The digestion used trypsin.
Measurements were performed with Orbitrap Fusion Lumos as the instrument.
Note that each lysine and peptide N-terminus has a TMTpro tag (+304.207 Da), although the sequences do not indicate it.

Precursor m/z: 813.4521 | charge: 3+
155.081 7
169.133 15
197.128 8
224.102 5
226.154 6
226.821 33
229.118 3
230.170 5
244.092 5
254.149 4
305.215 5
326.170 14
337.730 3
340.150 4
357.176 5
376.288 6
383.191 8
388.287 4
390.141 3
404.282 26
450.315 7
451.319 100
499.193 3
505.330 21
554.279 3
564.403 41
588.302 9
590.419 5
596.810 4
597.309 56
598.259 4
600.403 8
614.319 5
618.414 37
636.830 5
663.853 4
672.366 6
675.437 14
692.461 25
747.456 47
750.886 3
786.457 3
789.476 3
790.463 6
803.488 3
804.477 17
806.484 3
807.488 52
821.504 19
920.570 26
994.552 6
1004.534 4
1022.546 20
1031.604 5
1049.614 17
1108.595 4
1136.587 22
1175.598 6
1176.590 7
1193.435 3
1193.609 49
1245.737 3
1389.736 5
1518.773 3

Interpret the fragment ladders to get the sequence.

From precursor m/z 813.4521 and charge 3+, the neutral mass comes to 2437.334 Da.

In the y series, reading runs from the C-terminus and begins at water plus a proton (19.018):
y1 451.319: +432.301 = K(+304.21)
y2 564.403: +113.084 = L/I
y3 692.461: +128.058 = Q
y4 807.488: +115.027 = D
y5 920.570: +113.082 = L/I
y6 1049.614: +129.044 = E
y8 1245.737: +196.123 = a gap that fits P + V (order open)
Remainder from the last y ion to MH+: 1192.60 = a gap (residues unknown)

The b series goes from the N-terminus, and its starting value is a proton (1.007):
b1 404.282: +403.275 = V with the terminal +304.21
b2 505.330: +101.048 = T
b3 618.414: +113.084 = L/I
b4 747.456: +129.042 = E
b5 804.477: +57.021 = G
b(n) 1022.546: +218.069 = a gap that fits A + M(+15.99), or M + S (order open)
b(n) 1136.587: +114.041 = N
b(n) 1193.609: +57.022 = G
b(n) 1389.736: +196.127 = a gap that fits P + V (order open)
b(n) 1518.773: +129.037 = E

That gives VTLEG[218.069 Da]NG[196.127 Da]ELDQLK; these steps do not settle the rest. Mass does not tell L from I, so L stands for either.

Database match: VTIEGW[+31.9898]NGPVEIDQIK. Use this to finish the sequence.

W[+31.9898] accounts for the 218.069 gap (calc. 218.069).
PV accounts for the 196.127 gap (calc. 196.121).
The peptide's calculated mass is 2437.335 Da.

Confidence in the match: probable
Identified fragments:
internal GP: 155.081
internal PV-CO: 169.133
internal PV: 197.128
internal VE: 229.118
internal DQ: 244.092
internal GPV: 254.149
whole tag: 305.215
internal PVE: 326.170
internal IDQ: 357.176
a1: 376.288
internal GPVE: 383.191
internal GW[+31.9898]N: 390.141
b1: 404.282
y1: 451.319
b2: 505.330
internal PVEID: 554.279
y2: 564.403
a3: 590.419
b3-H2O: 600.403
b3: 618.414
y3-NH3: 675.437
y3: 692.461
b4: 747.456
y4-H2O: 789.476
y4-NH3: 790.463
b5: 804.477
y4: 807.488
y5: 920.570
a6: 994.552
b6-H2O: 1004.534
b6: 1022.546
y6-H2O: 1031.604
y6: 1049.614
a7: 1108.595
b7: 1136.587
b8-H2O: 1175.598
b8-NH3: 1176.590
b8: 1193.609
y8: 1245.737
b10: 1389.736
b11: 1518.773